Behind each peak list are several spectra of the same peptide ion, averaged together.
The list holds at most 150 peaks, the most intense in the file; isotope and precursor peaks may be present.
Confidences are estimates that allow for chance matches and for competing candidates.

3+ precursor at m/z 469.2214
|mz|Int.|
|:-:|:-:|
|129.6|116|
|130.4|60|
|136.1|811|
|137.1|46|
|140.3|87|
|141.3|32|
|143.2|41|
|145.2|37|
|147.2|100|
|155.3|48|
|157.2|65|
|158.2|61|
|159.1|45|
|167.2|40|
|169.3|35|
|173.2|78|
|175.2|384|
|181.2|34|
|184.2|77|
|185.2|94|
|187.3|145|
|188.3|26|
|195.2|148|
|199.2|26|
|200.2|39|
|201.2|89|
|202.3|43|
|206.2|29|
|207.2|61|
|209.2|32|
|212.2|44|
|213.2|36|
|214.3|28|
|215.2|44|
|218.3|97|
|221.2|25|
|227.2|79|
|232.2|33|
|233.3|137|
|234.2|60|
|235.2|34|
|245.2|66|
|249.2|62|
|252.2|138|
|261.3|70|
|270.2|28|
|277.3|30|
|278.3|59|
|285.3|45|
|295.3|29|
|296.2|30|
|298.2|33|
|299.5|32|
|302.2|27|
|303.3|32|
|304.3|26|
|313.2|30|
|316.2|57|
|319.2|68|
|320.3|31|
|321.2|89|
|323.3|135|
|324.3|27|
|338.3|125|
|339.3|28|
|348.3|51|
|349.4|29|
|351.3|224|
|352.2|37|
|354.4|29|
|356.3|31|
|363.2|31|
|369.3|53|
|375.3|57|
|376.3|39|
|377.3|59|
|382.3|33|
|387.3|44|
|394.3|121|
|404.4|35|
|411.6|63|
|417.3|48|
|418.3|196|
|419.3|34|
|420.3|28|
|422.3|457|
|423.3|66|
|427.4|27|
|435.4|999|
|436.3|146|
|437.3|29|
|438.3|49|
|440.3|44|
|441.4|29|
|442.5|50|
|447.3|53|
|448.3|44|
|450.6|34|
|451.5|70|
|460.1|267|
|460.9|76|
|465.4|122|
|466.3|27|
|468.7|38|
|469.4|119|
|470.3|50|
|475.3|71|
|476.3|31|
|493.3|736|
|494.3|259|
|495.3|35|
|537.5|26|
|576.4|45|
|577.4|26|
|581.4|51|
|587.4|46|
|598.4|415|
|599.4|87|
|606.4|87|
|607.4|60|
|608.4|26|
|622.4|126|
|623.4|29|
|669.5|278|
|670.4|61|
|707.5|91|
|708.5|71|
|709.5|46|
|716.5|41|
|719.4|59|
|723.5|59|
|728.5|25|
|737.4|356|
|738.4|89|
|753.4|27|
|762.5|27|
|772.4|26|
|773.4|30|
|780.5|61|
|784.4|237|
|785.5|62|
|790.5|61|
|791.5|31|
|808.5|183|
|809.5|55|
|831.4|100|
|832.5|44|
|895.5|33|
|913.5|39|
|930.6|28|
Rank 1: HGGVAAEDAYPYR
Estimated confidence: very strong, 99%
Modifications: none
Formula: C62H88N18O20
Bond coverage: 11 of 12
Order taken from the database: H1-G2
Assignments: 136.1 Imm-Y, 175.2 y1, 195.2 b2, 218.3 y3++, 252.2 b3, 321.2 y2-NH3, 323.3 a4, 338.3 y2, 351.3 b4, 352.2 b4 isotope, 394.3 a5, 418.3 y3-NH3, 419.3 y3-NH3 isotope, 422.3 b5, 423.3 b5 isotope, 435.4 y3, 436.3 y3 isotope, 598.4 y4, 599.4 y4 isotope, 606.4 y11++, 622.4 b7, 623.4 b7 isotope, 669.5 y5, 670.4 y5 isotope, 737.4 b8, 738.4 b8 isotope, 784.4 y6, 785.5 y6 isotope, 808.5 b9, 809.5 b9 isotope, 913.5 y7

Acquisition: The sample derives from Zea mays. The technique used to fragment the peptides was HCD. MS2 resolution: low (0.5 m/z tolerance).